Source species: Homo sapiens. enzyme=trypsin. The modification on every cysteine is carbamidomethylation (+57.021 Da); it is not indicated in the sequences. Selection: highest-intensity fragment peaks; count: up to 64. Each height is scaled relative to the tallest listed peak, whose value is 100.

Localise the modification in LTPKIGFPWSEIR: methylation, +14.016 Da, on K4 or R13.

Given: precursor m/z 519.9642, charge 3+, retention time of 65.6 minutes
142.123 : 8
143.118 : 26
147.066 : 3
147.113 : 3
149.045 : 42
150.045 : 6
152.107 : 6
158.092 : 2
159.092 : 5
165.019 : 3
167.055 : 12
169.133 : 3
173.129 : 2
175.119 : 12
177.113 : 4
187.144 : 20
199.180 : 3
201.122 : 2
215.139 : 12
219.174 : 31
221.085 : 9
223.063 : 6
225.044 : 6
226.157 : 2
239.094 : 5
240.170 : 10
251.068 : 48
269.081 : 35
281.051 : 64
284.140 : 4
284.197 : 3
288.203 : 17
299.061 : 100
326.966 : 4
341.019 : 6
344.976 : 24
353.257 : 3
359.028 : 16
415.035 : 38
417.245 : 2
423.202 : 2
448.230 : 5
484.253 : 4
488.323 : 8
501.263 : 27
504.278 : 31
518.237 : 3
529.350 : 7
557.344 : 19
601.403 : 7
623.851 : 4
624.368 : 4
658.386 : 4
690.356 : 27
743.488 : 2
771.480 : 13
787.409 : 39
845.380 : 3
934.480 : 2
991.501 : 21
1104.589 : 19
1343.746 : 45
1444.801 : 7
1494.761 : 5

Modification site K4, peptide LTPK[Methyl]IGFPWSEIR. The site that agrees with y4 at 504.278, y5 at 690.356 and y6 at 787.409 is K4 and not R13.

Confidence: 90%
Fragment assignments:
  158.092 y1-NH3
  159.092 W immonium
  175.119 y1
  187.144 a2
  215.139 b2
  284.197 b5²⁺
  288.203 y2
  353.257 internal PK[Methyl]I
  417.245 y3
  504.278 y4
  518.237 internal FPWS
  557.344 internal PK[Methyl]IGF
  623.851 y10²⁺
  690.356 y5
  771.480 b7
  787.409 y6
  934.480 y7
  991.501 y8
  1104.589 y9
  1343.746 y11
  1444.801 y12